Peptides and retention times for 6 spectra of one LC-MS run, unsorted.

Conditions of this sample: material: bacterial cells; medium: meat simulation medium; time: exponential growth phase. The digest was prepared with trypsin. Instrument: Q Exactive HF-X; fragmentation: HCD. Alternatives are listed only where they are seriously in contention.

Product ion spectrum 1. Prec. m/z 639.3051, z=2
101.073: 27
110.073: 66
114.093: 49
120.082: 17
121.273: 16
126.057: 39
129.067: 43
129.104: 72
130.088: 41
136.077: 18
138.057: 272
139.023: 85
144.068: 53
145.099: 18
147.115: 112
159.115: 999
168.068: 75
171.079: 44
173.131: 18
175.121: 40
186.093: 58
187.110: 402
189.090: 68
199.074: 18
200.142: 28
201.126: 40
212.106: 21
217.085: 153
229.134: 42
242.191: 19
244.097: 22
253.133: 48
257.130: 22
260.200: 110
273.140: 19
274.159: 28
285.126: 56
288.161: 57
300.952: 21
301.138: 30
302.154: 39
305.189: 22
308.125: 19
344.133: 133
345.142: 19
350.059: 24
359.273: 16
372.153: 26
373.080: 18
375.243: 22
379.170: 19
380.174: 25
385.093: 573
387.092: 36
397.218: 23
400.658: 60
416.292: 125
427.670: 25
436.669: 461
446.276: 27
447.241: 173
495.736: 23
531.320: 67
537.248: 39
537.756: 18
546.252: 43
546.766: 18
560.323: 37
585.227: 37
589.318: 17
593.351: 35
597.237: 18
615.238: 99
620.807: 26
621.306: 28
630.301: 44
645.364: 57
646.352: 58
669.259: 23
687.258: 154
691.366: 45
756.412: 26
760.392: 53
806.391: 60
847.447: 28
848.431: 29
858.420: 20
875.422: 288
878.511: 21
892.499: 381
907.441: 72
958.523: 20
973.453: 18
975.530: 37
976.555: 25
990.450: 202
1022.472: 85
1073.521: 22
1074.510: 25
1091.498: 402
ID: SVTDN(deam)DNDGVLK (secure)
Peak annotations:
147.115 y1
260.200 y2
359.273 y3
416.292 y4
531.320 y5
645.364 y6
760.392 y7
875.422 y8
990.450 y9
1091.498 y10
546.252 y10^2
187.110 b2
288.161 b3
129.104 y1-H2O
130.088 y1-NH3
242.191 y2-H2O
537.248 y10-H2O^2
615.238 b6-H2O
159.115 a2
630.301 precursor-H2O^2
Recorded at 33.6 min

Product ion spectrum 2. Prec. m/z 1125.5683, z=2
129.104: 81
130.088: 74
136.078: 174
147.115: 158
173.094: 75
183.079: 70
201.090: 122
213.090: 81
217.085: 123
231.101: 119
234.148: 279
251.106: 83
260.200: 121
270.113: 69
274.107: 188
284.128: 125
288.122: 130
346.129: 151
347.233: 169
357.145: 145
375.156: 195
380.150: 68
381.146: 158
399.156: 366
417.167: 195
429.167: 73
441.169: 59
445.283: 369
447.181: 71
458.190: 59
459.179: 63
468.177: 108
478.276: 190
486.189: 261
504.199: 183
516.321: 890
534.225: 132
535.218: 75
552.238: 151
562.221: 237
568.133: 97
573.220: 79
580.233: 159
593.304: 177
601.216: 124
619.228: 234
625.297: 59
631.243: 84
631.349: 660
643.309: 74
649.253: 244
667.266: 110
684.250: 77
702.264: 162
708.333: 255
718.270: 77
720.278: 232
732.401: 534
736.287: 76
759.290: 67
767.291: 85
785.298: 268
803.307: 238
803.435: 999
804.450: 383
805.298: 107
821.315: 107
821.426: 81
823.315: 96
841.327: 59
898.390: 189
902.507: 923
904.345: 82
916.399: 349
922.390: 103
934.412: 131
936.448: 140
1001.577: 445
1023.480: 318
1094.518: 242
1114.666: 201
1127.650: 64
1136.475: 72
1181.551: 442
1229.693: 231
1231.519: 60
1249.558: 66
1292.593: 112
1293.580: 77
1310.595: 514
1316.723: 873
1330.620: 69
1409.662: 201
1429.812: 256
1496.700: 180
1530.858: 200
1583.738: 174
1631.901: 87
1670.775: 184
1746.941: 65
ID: SGETEDTTISDLVVATN(deam)AGQIK (secure)
Peak annotations:
147.115 y1
260.200 y2
445.283 y4
516.321 y5
631.349 y6
732.401 y7
803.435 y8
902.507 y9
1001.577 y10
1114.666 y11
1229.693 y12
1316.723 y13
1429.812 y14
1530.858 y15
1631.901 y16
1746.941 y17
274.107 b3
375.156 b4
504.199 b5
619.228 b6
720.278 b7
934.412 b9
1136.475 b11
1249.558 b12
129.104 y1-H2O
130.088 y1-NH3
357.145 b4-H2O
486.189 b5-H2O
601.216 b6-H2O
702.264 b7-H2O
916.399 b9-H2O
1330.620 b13-H2O
173.094 int. AT
213.090 int. ET-H2O
217.085 int. DT
231.101 int. ET
270.113 int. GET-H2O
288.122 int. GET
346.129 int. TED
417.167 int. GETE
447.181 int. TEDT
Recorded at 53.0 min

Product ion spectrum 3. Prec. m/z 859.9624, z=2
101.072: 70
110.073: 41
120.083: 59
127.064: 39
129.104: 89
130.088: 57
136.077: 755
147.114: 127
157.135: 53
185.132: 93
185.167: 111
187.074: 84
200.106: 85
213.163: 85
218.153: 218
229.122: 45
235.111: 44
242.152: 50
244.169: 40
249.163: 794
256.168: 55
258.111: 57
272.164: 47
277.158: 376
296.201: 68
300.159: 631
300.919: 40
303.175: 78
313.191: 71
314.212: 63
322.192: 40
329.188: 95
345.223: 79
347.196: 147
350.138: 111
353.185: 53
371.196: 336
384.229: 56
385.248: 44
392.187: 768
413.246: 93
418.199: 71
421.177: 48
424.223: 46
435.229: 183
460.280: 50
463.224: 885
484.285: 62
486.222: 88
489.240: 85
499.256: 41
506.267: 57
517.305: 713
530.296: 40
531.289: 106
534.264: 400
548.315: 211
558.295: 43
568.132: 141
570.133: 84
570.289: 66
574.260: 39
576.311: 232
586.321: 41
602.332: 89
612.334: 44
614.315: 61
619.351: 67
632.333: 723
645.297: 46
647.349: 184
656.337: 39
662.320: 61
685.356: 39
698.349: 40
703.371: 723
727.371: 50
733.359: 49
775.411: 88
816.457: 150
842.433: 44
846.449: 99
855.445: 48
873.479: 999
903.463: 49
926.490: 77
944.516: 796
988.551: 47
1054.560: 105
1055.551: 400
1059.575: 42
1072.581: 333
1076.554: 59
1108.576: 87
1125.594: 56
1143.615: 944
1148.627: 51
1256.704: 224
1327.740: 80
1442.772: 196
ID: YIDALAQAGIAN(deam)GLEAK (secure)
Peak annotations:
147.114 y1
218.153 y2
347.196 y3
460.280 y4
517.305 y5
632.333 y6
703.371 y7
816.457 y8
873.479 y9
944.516 y10
1072.581 y11
1143.615 y12
1256.704 y13
1327.740 y14
1442.772 y15
277.158 b2
392.187 b3
463.224 b4
576.311 b5
647.349 b6
775.411 b7
846.449 b8
903.463 b9
129.104 y1-H2O
130.088 y1-NH3
329.188 y3-H2O
685.356 y7-H2O
1054.560 y11-H2O
1055.551 y11-NH3
1125.594 y12-H2O
558.295 b5-H2O
249.163 a2
435.229 a4
548.315 a5
619.351 a6
157.135 int. AL-CO
185.132 int. AL
187.074 int. DA
200.106 int. AQ
229.122 int. ID
242.152 int. AGI
256.168 int. ALA
300.159 int. IDA
313.191 int. LAQ
371.196 int. DALA
384.229 int. ALAQ
413.246 int. IDAL
101.072 immonium Q
136.077 immonium Y
Recorded at 52.2 min

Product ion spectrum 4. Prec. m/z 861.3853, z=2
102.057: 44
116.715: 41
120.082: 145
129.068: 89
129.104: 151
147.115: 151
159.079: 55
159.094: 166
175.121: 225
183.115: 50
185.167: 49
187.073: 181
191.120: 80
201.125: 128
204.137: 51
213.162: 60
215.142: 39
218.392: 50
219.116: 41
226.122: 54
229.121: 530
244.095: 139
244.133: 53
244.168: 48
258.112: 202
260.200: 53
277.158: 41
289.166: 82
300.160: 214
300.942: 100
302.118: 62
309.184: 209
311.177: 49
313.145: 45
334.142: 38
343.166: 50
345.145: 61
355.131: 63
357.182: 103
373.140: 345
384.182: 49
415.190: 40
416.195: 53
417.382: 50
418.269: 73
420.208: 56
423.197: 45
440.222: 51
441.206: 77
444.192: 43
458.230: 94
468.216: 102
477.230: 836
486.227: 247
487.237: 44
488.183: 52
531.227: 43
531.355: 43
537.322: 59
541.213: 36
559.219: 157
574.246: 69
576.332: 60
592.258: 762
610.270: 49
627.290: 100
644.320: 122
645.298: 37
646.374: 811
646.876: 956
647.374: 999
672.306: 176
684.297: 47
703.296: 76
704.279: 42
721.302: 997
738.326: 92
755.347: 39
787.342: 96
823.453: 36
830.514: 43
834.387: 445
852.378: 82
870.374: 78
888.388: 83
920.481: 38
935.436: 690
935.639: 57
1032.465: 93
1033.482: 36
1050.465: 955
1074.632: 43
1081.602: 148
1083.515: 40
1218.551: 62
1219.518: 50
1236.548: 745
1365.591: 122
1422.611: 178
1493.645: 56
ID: LDAGEWDTIEN(deam)GMNR (secure)
Peak annotations:
175.121 y1
289.166 y2
420.208 y3
477.230 y4
592.258 y5
721.302 y6
834.387 y7
935.436 y8
1050.465 y9
1236.548 y10
1365.591 y11
1422.611 y12
1493.645 y13
229.121 b2
300.160 b3
357.182 b4
486.227 b5
672.306 b6
787.342 b7
888.388 b8
703.296 y6-H2O
704.279 y6-NH3
1219.518 y10-NH3
738.326 y13-H2O^2
870.374 b8-H2O
201.125 a2
458.230 a5
852.378 precursor-H2O^2
129.068 int. AG
159.079 int. DA-CO
187.073 int. DA
215.142 int. TI
244.095 int. DAG
258.112 int. AGE
302.118 int. WD
373.140 int. DAGE
415.190 int. IEN(deam)G
444.192 int. AGEW
488.183 int. GEWD
102.057 immonium E
159.094 immonium W
Recorded at 48.4 min

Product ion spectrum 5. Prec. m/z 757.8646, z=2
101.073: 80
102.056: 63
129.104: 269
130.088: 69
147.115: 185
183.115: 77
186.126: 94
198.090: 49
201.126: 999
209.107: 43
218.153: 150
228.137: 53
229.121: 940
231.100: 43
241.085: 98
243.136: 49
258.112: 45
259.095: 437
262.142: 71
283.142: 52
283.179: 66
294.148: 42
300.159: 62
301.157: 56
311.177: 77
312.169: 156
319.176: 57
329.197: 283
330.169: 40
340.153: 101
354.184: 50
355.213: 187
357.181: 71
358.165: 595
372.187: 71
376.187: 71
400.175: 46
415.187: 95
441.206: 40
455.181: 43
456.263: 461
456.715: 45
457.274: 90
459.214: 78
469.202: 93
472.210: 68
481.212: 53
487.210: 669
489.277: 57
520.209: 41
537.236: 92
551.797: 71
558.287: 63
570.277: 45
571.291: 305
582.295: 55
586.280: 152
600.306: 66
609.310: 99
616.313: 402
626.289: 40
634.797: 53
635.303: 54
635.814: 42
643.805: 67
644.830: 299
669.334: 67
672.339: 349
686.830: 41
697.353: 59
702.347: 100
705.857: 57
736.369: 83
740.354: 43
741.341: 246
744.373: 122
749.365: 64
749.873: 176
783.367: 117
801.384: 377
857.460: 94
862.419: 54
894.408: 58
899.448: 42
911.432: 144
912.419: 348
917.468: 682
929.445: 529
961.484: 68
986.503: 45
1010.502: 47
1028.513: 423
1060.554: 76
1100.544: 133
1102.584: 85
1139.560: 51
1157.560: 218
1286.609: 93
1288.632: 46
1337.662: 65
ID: DLEEVQETN(deam)THAK (secure)
Peak annotations:
147.115 y1
218.153 y2
355.213 y3
456.263 y4
571.291 y5
672.339 y6
801.384 y7
929.445 y8
1028.513 y9
1157.560 y10
1286.609 y11
643.805 y11^2
229.121 b2
358.165 b3
487.210 b4
586.280 b5
129.104 y1-H2O
130.088 y1-NH3
783.367 y7-H2O
911.432 y8-H2O
912.419 y8-NH3
456.715 y8-NH3^2
1010.502 y9-H2O
570.277 y10-H2O^2
634.797 y11-H2O^2
340.153 b3-H2O
469.202 b4-H2O
201.126 a2
330.169 a3
459.214 a4
558.287 a5
209.107 int. HA
228.137 int. VQ
231.100 int. ET
241.085 int. EE-H2O
243.136 int. LE
258.112 int. QE
259.095 int. EE
357.181 int. EVQ
101.073 immonium Q
102.056 immonium E
635.303 y11-H2O^2 13C
Recorded at 30.0 min

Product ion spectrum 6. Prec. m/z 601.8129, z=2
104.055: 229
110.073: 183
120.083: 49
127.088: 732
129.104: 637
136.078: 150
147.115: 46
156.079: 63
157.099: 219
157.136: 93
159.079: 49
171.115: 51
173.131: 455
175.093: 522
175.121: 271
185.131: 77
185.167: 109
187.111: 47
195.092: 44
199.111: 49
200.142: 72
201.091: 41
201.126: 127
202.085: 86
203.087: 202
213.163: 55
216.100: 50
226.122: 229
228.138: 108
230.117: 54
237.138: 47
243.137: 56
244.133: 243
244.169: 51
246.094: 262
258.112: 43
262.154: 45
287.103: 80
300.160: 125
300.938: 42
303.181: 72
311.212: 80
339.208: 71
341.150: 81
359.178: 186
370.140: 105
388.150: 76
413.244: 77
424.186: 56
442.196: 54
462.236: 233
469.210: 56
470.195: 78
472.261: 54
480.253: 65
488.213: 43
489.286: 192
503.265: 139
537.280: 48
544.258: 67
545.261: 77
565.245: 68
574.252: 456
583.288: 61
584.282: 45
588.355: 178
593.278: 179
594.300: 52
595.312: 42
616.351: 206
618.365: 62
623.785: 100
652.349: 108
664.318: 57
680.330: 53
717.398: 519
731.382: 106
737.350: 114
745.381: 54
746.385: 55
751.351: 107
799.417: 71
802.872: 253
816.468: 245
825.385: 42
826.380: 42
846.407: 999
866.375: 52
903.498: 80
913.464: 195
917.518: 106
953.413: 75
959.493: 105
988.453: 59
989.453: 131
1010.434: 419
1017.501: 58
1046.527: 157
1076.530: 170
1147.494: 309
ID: GVSIN(deam)DIAEGAR (secure)
Peak annotations:
175.121 y1
303.181 y3
503.265 y5
616.351 y6
731.382 y7
846.407 y8
959.493 y9
480.253 y9^2
1046.527 y10
157.099 b2
244.133 b3
226.122 b3-H2O
339.208 b4-H2O
129.104 a2
258.112 int. AEG
300.160 int. DIA
Recorded at 40.0 min